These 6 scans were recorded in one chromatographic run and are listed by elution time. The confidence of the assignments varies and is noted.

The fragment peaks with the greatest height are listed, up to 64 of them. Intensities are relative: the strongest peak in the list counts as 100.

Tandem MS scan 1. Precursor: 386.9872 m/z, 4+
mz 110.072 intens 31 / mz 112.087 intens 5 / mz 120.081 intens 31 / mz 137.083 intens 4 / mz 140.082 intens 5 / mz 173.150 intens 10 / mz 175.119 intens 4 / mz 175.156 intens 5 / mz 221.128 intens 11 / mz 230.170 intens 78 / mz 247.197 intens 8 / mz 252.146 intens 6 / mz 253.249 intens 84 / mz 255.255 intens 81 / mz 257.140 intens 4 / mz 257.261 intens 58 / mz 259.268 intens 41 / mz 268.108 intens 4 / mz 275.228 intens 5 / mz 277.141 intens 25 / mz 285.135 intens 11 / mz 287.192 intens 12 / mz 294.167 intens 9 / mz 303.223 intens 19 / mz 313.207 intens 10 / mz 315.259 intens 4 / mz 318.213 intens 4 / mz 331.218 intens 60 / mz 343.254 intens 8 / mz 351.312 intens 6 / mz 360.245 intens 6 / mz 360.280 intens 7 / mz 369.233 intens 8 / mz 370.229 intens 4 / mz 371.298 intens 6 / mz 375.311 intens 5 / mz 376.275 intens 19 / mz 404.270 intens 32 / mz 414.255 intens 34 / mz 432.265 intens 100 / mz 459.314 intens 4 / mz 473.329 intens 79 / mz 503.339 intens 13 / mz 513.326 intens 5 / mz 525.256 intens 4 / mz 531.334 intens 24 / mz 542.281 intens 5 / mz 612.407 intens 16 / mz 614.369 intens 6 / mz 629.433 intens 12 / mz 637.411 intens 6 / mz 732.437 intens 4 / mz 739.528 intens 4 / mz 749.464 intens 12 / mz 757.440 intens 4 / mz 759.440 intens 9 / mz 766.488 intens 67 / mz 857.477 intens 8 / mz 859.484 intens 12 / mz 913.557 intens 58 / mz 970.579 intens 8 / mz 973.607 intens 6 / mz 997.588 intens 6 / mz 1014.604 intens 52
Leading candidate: (tmt)-TTVTFHRPK(tmt) [very strong, 99%]
Molecular formula: C65[13C]8H119N17[15N]2O17
Annotation: 432.265 (b2) | 473.329 (y2) | 230.170 (intact tag) | 766.488 (y4) | 331.218 (b1) | 913.557 (y5) | 1014.604 (y6) | 414.255 (b2-H2O) | 404.270 (a2) | 120.081 (Imm-F) | 110.072 (Imm-H) | 531.334 (b3) | 376.275 (y1) | 303.223 (a1) | 612.407 (y3-NH3) | 503.339 (a3) | 629.433 (y3) | 749.464 (y4-NH3) | 285.135 (internal-FH) | 294.167 (internal-HR) | 614.369 (b4-H2O) | 542.281 (internal-TFHR) | 112.087 (Imm-R-NH3) | 513.326 (b3-H2O) | 257.140 (internal-FH-CO)

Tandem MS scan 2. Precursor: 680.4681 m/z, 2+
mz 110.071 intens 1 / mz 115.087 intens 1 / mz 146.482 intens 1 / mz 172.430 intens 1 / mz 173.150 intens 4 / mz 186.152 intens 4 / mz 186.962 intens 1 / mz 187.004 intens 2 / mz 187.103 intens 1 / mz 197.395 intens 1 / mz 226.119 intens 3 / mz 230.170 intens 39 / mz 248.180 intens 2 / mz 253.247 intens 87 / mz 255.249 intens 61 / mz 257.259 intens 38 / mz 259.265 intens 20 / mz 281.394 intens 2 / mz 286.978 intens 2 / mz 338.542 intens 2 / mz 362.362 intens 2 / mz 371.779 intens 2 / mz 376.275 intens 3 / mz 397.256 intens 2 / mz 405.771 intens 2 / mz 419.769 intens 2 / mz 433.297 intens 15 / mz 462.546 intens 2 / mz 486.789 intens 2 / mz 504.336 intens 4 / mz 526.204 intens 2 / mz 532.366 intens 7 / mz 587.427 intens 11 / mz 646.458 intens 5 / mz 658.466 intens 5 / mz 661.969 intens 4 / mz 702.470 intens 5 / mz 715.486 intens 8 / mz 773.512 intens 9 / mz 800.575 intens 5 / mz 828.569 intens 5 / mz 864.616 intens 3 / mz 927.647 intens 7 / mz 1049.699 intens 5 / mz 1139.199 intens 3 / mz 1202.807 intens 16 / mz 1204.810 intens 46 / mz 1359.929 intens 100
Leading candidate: (tmt)-K(tmt)AGIVGK(tmt) [strong, 90%]
Molecular formula: C54[13C]12H117N12[15N]3O14
Annotation: 1359.929 (prec) | 230.170 (intact tag) | 433.297 (y2) | 587.427 (b1) | 773.512 (y6) | 715.486 (b3) | 927.647 (b5) | 532.366 (y3) | 702.470 (y5) | 800.575 (a4) | 828.569 (b4) | 658.466 (b2) | 376.275 (y1)

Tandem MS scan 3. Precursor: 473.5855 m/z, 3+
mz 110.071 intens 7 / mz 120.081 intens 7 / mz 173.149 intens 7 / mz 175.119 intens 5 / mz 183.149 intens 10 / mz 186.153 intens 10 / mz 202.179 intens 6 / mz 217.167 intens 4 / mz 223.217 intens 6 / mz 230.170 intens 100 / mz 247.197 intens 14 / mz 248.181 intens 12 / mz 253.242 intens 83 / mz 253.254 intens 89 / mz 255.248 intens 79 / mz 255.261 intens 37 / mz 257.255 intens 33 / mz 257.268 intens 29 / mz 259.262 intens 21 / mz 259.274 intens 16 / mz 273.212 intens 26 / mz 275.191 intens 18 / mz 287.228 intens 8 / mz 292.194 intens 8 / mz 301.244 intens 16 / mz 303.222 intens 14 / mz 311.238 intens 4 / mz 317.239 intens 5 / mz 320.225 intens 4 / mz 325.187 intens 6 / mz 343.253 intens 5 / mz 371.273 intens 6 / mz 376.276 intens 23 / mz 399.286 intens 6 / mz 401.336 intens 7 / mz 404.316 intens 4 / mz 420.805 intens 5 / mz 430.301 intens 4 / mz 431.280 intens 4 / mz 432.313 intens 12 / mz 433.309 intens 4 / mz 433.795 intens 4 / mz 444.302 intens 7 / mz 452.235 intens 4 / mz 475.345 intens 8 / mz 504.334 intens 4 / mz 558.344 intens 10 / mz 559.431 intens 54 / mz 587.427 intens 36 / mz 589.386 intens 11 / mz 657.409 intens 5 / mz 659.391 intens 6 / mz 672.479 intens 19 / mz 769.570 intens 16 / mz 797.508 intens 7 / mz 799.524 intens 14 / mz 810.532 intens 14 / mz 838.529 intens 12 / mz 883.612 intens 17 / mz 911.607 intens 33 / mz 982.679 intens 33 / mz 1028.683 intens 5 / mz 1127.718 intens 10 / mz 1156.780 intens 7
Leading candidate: (tmt)-LTNTLM(ox)MHGR [weak, 45%] or (tmt)-LTNTLMM(ox)HGR [weak, 45%]
Source protein: Ribosomal protein S5 (KIW84_054908, A0A9D4WUB2)
Annotation (top candidate): 230.170 (intact tag) | 558.344 (b3) | 110.071 (Imm-H) | 444.302 (b2) | 659.391 (b4) | 175.119 (y1) | 343.253 (b1)

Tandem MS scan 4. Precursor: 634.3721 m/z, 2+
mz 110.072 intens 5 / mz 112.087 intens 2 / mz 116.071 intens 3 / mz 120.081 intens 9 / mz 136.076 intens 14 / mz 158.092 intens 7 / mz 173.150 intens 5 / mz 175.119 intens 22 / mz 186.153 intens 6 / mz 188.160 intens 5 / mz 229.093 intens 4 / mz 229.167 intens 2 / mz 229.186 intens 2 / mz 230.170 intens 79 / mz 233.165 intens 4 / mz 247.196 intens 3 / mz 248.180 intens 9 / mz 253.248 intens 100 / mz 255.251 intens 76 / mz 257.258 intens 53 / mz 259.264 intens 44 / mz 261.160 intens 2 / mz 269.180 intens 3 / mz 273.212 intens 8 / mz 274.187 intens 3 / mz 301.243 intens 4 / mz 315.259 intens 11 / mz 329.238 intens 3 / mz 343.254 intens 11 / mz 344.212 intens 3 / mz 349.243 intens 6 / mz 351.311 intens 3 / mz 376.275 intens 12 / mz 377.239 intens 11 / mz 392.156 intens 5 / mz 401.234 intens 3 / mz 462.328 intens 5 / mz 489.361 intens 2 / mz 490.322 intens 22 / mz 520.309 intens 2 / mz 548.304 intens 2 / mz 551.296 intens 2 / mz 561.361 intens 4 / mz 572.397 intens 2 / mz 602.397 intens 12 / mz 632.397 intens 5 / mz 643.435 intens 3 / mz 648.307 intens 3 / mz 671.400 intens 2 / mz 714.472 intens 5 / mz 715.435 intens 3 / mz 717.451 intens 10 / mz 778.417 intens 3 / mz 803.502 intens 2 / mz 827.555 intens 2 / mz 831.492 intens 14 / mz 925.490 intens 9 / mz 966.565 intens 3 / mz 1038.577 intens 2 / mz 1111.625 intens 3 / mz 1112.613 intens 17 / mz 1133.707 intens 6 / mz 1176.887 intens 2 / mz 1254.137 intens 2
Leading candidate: (tmt)-IFINNYVR [very strong, 99%]
Molecular formula: C57[13C]4H95N14[15N]O14
Source protein: ER membrane protein complex subunit 1 (KIW84_050750, A0A9D4WM46)
Annotation: 230.170 (intact tag) | 490.322 (b2) | 175.119 (y1) | 831.492 (b5) | 136.076 (Imm-Y) | 343.254 (b1) | 315.259 (a1) | 717.451 (b4) | 925.490 (y7) | 120.081 (Imm-F) | 158.092 (y1-NH3) | 462.328 (a2) | 392.156 (internal-NNY) | 778.417 (y6) | 648.307 (y5-NH3) | 274.187 (y2) | 112.087 (Imm-R-NH3) | 803.502 (a5) | 551.296 (y4)

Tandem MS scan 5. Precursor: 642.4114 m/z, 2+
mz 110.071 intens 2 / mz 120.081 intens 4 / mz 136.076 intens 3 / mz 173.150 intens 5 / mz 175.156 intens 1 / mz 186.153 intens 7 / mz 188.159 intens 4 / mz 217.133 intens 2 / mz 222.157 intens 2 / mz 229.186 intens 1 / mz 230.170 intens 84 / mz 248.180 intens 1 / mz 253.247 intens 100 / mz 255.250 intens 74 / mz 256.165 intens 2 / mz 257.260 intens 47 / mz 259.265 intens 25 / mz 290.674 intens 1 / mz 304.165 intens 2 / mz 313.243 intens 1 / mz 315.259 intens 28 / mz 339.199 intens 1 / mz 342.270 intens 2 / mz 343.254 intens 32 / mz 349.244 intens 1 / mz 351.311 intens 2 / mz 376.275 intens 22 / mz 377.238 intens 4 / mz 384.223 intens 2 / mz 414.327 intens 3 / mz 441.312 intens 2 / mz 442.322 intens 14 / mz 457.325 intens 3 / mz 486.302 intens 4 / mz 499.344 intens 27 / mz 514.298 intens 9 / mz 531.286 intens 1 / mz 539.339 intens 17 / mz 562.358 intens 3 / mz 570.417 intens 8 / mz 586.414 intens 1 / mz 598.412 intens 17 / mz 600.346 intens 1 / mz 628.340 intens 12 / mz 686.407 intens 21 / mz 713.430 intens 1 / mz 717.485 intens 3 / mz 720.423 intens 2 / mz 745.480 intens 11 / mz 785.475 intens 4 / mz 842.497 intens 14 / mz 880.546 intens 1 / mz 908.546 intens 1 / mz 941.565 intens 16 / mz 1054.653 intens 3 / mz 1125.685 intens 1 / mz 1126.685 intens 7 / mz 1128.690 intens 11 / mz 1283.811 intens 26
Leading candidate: (tmt)-IVGVFYK(tmt) [very strong, 99%]
Molecular formula: C58[13C]8H104N10[15N]2O13
Annotation: 230.170 (intact tag) | 343.254 (b1) | 315.259 (a1) | 499.344 (b3) | 1283.811 (prec) | 376.275 (y1) | 686.407 (y3) | 539.339 (y2) | 598.412 (b4) | 941.565 (y6) | 842.497 (y5) | 442.322 (b2) | 745.480 (b5) | 570.417 (a4) | 120.081 (Imm-F) | 785.475 (y4) | 414.327 (a2) | 717.485 (a5) | 136.076 (Imm-Y) | 256.165 (internal-VGV) | 304.165 (internal-GVF) | 908.546 (b6) | 880.546 (a6)

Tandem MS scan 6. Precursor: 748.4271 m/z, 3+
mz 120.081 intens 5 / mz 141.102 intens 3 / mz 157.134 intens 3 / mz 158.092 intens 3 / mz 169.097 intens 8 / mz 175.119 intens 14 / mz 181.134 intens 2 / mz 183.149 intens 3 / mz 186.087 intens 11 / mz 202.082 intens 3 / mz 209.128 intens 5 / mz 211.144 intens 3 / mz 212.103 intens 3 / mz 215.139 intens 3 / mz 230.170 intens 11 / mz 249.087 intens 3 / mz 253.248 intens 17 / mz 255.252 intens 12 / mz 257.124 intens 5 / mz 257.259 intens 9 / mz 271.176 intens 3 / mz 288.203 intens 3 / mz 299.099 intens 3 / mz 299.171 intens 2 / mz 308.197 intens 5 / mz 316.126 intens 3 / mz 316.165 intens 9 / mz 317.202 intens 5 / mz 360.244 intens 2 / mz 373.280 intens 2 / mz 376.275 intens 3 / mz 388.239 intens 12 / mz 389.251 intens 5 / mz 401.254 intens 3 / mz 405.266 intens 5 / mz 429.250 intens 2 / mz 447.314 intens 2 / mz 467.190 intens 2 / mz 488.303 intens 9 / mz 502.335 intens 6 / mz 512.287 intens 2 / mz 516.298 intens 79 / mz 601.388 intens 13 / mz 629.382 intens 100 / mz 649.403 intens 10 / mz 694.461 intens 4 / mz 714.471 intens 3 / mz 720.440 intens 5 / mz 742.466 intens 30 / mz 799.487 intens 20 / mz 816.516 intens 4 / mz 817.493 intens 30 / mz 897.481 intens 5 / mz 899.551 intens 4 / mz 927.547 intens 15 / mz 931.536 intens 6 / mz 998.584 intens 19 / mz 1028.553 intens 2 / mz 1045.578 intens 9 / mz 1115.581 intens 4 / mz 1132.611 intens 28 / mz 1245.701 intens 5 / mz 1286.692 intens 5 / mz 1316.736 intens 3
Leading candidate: (tmt)-SAQLIGQAISNNPAFITLR [very strong, 99%]
Molecular formula: C97[13C]4H168N27[15N]O29
Annotation: 629.382 (b4) | 516.298 (b3) | 742.466 (b5) | 817.493 (y7) | 1132.611 (y10) | 799.487 (b6) | 998.584 (b8) | 927.547 (b7) | 175.119 (y1) | 601.388 (a4) | 388.239 (b2) | 230.170 (intact tag) | 186.087 (internal-GQ) | 649.403 (y5) | 488.303 (a3) | 1045.578 (y9) | 316.165 (internal-PAF) | 169.097 (internal-PA) | 502.335 (y4) | 931.536 (y8) | 120.081 (Imm-F) | 317.202 (b1) | 1245.701 (y11) | 257.124 (internal-GQA) | 389.251 (y3) | 720.440 (y6) | 899.551 (a7) | 1115.581 (y10-NH3) | 288.203 (y2) | 1316.736 (y12) | 714.471 (a5) | 212.103 (internal-NP) | 202.082 (internal-SN) | 158.092 (y1-NH3) | 316.126 (internal-SNN) | 271.176 (y2-NH3) | 141.102 (internal-PA-CO) | 215.139 (internal-IT) | 299.171 (internal-IGQ) | 429.250 (internal-PAFI) | 360.244 (a2) | 1028.553 (y9-NH3)

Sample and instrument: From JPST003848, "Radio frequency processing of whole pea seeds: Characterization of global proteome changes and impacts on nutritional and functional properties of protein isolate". Species: Lathyrus oleraceus subsp. oleraceus. Sample conditions: material: seed protein isolate. The digestion used trypsin. Run on Q Exactive.